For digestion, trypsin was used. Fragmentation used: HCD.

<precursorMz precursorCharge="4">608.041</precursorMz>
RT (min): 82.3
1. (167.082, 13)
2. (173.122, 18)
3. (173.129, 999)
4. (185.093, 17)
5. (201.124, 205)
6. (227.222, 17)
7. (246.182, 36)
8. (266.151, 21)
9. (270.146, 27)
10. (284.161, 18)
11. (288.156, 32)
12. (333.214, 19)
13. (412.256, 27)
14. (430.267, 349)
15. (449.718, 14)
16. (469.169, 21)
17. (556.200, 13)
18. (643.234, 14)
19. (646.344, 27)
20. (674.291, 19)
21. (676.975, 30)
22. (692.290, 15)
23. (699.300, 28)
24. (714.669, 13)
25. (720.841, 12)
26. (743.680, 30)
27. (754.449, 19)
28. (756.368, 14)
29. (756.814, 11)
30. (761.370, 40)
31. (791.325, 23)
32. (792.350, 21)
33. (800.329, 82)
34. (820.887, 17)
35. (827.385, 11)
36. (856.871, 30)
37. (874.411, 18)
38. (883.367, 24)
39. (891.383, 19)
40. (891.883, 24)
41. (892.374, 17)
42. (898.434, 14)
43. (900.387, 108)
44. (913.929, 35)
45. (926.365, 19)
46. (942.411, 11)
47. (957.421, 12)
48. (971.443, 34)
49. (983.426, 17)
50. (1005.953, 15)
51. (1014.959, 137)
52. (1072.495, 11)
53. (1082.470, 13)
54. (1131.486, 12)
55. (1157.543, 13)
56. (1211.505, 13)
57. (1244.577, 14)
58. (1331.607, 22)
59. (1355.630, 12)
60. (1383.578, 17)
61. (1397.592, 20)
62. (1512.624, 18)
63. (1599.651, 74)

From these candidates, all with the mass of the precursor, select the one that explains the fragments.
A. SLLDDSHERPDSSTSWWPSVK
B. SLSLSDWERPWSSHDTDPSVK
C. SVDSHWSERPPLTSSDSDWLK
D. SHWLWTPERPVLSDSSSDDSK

The answer is B. How many b and y ions does each candidate match? 5 for A, 19 for B, 0 for C and 1 for D.

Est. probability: 0.99
Fragment ions: int(PS-H2O) 167.082; a2 173.129; int(PS) 185.093; b2 201.124; y2 246.182; int(PSV-H2O) 266.151; b3-H2O 270.146; int(PSV) 284.161; b3 288.156; y3 333.214; y4-H2O 412.256; y4 430.267; y8²⁺ 449.718; int(HDTD) 469.169; y6 646.344; y17³⁺ 676.975; y18³⁺ 714.669; y19³⁺ 743.680; y13²⁺ 756.368; y7 761.370; y14²⁺ 820.887; y8 898.434; y15²⁺ 913.929; y16²⁺ 971.443; y17-H2O²⁺ 1005.953; y17²⁺ 1014.959; y10 1072.495; y12 1355.630